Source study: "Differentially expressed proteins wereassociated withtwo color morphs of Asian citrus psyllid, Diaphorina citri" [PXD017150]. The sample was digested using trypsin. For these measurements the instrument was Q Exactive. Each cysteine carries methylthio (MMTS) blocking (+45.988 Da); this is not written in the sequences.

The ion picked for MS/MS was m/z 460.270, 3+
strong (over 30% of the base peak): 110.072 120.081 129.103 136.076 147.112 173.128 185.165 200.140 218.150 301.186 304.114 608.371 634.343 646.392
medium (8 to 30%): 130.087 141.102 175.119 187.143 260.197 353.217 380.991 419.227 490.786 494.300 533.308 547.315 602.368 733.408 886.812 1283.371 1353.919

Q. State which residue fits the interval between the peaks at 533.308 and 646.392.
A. Difference 113.084, in line with leucine or isoleucine (L/I) (residue mass 113.084).

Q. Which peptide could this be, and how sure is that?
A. KVFTGIVSDTIAK
Posterior probability: 99%

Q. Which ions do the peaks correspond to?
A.
imm F: 120.08
y1-H2O+: 129.10
y1-NH3+: 130.09
y1+: 147.11
y2-H2O+: 200.14
y2+: 218.15
internal SDT: 304.11
internal FTGI: 419.23
b5+: 533.31
y6+: 634.34
b6+: 646.39
y7+: 733.41

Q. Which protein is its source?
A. LOW QUALITY PROTEIN: apolipophorins-like (LOC103505251, A0A3Q0IJI9), residues 3069 to 3081.

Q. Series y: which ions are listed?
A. y1, y2, y6 and y7.

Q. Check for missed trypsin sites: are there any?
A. Cleavage did not occur after K1; the total is 1.